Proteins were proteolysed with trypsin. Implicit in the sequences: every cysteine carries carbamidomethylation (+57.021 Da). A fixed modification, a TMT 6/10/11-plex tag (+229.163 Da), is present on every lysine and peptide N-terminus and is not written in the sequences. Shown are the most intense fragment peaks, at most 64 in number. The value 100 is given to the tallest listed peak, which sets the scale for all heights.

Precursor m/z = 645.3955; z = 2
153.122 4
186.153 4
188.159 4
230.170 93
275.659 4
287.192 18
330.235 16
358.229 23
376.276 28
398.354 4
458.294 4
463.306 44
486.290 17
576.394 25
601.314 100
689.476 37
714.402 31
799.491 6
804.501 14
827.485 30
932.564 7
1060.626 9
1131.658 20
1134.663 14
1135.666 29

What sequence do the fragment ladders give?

The precursor, m/z 645.3955 with charge state 2+, has neutral mass 1288.776 Da.

Here is the y series, read from the C-terminus and starting from water plus a proton (19.018):
y1 376.276: +357.258 = K(+229.16)
y2 463.306: +87.030 = S
y3 576.394: +113.088 = L/I
y4 689.476: +113.082 = L/I
y5 804.501: +115.025 = D
y6 932.564: +128.063 = Q
Difference between MH+ and the last y ion: 357.22 = perhaps Q, or A + G, after taking off the terminal +229.16 (order unknown)

In the b series, reading runs from the N-terminus and begins at a proton (1.007):
b1 287.192: +286.185 = G with the terminal +229.16
b2 358.229: +71.037 = A
b3 486.290: +128.061 = Q
b4 601.314: +115.024 = D
b5 714.402: +113.088 = L/I
b6 827.485: +113.083 = L/I
Subtracting water and the last b ion from MH+: 444.29 = perhaps K(+229.16) + S (order unknown)

Sequence matched: GAQDLISK (theoretical mass 1288.776 Da). The ladders do not distinguish L from I.

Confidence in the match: firm
Ion assignments: [(376.276, "y1+"), (463.306, "y2+"), (576.394, "y3+"), (689.476, "y4+"), (804.501, "y5+"), (932.564, "y6+"), (287.192, "b1+"), (358.229, "b2+"), (486.290, "b3+"), (601.314, "b4+"), (714.402, "b5+"), (827.485, "b6+"), (330.235, "a2+"), (458.294, "a3+"), (799.491, "a6+"), (230.170, "cleaved tag")]